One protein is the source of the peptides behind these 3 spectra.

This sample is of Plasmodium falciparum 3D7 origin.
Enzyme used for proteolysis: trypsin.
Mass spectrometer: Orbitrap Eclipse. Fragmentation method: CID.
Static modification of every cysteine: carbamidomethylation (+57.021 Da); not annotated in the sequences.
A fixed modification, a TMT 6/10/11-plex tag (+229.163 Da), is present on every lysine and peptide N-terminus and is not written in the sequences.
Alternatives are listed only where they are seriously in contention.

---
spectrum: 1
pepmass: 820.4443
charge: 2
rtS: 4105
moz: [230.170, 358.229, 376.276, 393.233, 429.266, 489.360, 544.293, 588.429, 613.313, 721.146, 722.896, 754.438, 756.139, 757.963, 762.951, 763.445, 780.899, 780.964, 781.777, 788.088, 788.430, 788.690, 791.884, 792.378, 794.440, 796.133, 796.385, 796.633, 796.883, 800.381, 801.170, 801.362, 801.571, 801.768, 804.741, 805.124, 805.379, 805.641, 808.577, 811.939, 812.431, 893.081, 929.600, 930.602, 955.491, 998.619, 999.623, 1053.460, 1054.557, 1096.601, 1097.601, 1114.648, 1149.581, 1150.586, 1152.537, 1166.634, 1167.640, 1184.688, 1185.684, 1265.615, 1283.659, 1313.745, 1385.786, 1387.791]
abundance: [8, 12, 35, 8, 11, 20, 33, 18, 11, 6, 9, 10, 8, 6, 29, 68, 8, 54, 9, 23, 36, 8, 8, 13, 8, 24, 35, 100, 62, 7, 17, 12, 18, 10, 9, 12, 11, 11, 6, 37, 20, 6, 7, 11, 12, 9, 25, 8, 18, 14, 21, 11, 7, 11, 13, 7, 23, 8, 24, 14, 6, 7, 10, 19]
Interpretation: QADS[Phospho]NNIVIK
How sure: 0.99
Lower-ranked matches: -
Peak assignments: 230.170 intact tag, 358.229 b1, 376.276 y1, 429.266 b2, 489.360 y2, 544.293 b3, 588.429 y3, 613.313 b4-H3PO4, 811.939 parent-NH3(2+), 929.600 y6, 998.619 y7-H3PO4, 1096.601 y7, 1166.634 b9-H3PO4, 1184.688 y9-H3PO4

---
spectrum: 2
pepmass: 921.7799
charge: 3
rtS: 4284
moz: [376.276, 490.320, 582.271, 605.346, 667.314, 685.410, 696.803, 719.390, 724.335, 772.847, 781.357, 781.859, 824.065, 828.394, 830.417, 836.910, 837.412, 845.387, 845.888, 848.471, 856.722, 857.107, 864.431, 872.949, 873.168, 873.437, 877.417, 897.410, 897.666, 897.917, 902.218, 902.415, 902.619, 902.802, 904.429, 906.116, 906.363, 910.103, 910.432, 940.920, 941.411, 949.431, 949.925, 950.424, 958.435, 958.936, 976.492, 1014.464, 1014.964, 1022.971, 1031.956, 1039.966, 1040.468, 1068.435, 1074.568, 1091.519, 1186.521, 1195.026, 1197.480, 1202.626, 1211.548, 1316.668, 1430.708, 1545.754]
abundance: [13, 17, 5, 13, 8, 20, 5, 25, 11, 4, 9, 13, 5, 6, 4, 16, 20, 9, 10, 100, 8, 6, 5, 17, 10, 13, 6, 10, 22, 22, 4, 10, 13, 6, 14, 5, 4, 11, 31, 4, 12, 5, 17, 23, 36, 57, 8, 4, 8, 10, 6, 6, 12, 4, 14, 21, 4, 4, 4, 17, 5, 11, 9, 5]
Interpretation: INLDYPEQNNNQDQENDNK
How sure: 0.99
Lower-ranked matches: -
Peak assignments: 376.276 y1, 490.320 y2, 605.346 y3, 667.314 y9(2+), 685.410 b4, 719.390 y4, 724.335 y10(2+), 772.847 y11-NH3(2+), 781.357 y11(2+), 781.859 y11(2+) M+1, 830.417 y5-H2O, 845.387 y12(2+), 845.888 y12(2+) M+1, 848.471 b5, 949.431 y14-H2O(2+), 949.925 y14-NH3(2+), 950.424 y14-NH3(2+) M+1, 958.435 y14(2+), 958.936 y14(2+) M+1, 976.492 y6, 1039.966 y15(2+), 1040.468 y15(2+) M+1, 1074.568 b7, 1091.519 y7, 1202.626 b8, 1316.668 b9, 1430.708 b10

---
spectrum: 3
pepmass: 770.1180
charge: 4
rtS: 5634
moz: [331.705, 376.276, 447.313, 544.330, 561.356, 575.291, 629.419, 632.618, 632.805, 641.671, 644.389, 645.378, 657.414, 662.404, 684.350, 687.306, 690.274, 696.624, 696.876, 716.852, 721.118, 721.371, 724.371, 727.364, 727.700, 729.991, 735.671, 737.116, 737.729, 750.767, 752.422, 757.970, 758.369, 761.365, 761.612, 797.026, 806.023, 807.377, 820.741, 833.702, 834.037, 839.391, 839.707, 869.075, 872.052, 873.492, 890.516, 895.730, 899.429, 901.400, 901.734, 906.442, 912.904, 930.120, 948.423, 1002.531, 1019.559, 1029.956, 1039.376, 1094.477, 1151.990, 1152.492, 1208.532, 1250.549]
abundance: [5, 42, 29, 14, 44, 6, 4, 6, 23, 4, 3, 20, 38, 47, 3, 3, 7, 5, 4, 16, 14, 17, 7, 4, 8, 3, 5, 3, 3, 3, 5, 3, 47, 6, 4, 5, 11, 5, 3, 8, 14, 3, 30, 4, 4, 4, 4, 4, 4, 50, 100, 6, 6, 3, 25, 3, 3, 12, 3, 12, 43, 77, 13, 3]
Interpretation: YQDRLEDDPAT[Phospho]PNAYEDITNAK
How sure: 0.99
Lower-ranked matches: -
Peak assignments: 331.705 y4(2+), 376.276 y1, 447.313 y2, 544.330 y3-NH3, 561.356 y3, 575.291 b7(2+), 632.805 b8(2+), 644.389 y4-H2O, 645.378 y4-NH3, 662.404 y4, 684.350 y10(2+), 690.274 int(PNAYED), 716.852 b10(2+), 724.371 y11-NH3(2+), 758.369 b11-H3PO4(2+), 873.492 y6-NH3, 890.516 y6, 899.429 b14-H3PO4(2+), 912.904 b13(2+), 948.423 b14(2+), 1002.531 y7-NH3, 1019.559 y7, 1029.956 b15(2+), 1094.477 b16(2+), 1151.990 b17(2+), 1152.492 b17(2+) M+1, 1208.532 b18(2+), 1250.549 b19-NH3(2+)

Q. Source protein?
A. RNA-binding protein, putative (PF3D7_0927600, Q8I2N3).

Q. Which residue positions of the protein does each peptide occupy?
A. INLDYPEQNNNQDQENDNK (202-220), QADSNNIVIK (441-450), YQDRLEDDPATPNAYEDITNAK (555-576).

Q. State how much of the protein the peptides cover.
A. The protein has 595 residues and they cover 51 of them (9%).